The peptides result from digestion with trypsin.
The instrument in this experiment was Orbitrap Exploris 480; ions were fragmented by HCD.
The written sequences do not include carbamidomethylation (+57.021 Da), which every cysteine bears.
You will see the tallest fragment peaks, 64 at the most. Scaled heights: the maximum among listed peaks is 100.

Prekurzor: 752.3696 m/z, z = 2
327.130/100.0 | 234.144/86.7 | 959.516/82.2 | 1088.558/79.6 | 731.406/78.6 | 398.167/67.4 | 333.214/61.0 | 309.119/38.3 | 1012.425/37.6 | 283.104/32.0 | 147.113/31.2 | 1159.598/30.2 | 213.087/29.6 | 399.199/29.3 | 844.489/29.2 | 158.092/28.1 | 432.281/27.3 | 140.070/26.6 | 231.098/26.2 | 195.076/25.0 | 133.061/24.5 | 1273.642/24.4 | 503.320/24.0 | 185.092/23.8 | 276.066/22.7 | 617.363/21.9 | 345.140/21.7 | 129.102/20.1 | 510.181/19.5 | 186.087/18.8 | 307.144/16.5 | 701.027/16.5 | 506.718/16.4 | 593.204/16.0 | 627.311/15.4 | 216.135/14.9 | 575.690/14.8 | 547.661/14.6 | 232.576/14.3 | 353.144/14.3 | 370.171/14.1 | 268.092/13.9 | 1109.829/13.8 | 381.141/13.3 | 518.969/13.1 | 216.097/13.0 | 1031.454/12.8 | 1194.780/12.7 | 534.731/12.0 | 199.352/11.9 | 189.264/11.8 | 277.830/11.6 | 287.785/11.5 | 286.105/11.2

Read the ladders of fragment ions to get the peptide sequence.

Precursor m/z 752.3696, charge 2+, neutral mass 1502.725 Da.

Stepping through the y ions from the C-terminus, beginning from water plus a proton (19.018):
y1 147.113: +128.095 = K
y2 234.144: +87.031 = S
y3 333.214: +99.070 = V
y4 432.281: +99.067 = V
y5 503.320: +71.039 = A
y6 617.363: +114.043 = N
y7 731.406: +114.043 = N
y8 844.489: +113.083 = L/I
y9 959.516: +115.027 = D
y10 1088.558: +129.042 = E
y11 1159.598: +71.040 = A
y12 1273.642: +114.044 = N
Between the last y ion and the whole peptide (MH+): 230.09 = a gap that fits E + T, or M + V (order open)

b ladder as read from the N-terminus, with a proton (1.007) as the base:
b2 231.098: +230.091 = a gap that fits E + T, or M + V (order open)
b3 345.140: +114.042 = N

Sequence with mass gaps: <gap 230.091>NAEDLNNAVVSK. Read L as L or I.

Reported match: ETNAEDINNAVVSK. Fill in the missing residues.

The gap of 230.091 is ET, calculated 230.090.
Its calculated mass is 1502.721 Da, and the precursor gives 1502.725.

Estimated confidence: 0.99
Peak identities: 129.10 = y_1-H2O | 147.11 = y_1 | 158.09 = internal NA-CO | 186.09 = internal NA | 213.09 = b_2-H2O | 216.10 = internal TN | 216.14 = y_2-H2O | 231.10 = b_2 | 234.14 = y_2 | 327.13 = b_3-H2O | 333.21 = y_3 | 345.14 = b_3 | 398.17 = b_4-H2O | 399.20 = internal NNAV | 432.28 = y_4 | 503.32 = y_5 | 617.36 = y_6 | 731.41 = y_7 | 844.49 = y_8 | 959.52 = y_9 | 1088.56 = y_10 | 1159.60 = y_11 | 1273.64 = y_12